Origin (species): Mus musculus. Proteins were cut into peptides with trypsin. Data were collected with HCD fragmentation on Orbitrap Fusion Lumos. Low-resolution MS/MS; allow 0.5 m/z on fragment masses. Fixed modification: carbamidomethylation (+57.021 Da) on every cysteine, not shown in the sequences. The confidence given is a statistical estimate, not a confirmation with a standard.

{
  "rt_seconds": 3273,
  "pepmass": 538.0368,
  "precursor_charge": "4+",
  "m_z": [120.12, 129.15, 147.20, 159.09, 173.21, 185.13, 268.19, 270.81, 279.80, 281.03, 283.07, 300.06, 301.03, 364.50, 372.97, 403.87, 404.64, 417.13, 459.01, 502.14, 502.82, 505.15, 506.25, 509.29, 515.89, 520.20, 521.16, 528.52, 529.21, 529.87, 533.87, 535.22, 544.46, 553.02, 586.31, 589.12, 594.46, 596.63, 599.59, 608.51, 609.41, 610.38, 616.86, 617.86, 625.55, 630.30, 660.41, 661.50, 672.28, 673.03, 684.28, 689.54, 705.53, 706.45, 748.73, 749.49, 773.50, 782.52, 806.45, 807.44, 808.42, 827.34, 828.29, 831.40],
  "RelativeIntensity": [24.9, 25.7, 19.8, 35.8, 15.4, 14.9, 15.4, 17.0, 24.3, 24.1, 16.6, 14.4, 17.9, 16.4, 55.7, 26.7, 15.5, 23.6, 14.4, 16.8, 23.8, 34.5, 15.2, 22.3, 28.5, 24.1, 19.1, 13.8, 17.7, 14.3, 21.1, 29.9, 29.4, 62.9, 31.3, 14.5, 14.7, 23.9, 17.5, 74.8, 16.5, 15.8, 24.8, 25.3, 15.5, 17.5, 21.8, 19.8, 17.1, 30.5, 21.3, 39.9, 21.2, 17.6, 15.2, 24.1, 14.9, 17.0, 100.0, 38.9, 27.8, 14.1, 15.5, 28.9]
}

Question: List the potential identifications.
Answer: RKDSVWGSGGGQQPVNHLVK (confident, 99%)

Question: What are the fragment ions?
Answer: 147.20 y1 | 806.45 y7 | 589.12 y11(2+) | 689.54 y14(2+) | 782.52 y15(2+) | 586.31 b5 | 515.89 b10(2+) | 544.46 b11(2+) | 608.51 b12(2+) | 672.28 b13(2+) | 827.34 b16(2+) | 268.19 b2-NH3 | 129.15 a1 or y1-H2O | 533.87 precursor-H2O(4+) | 159.09 immonium W | 807.44 y7 M+1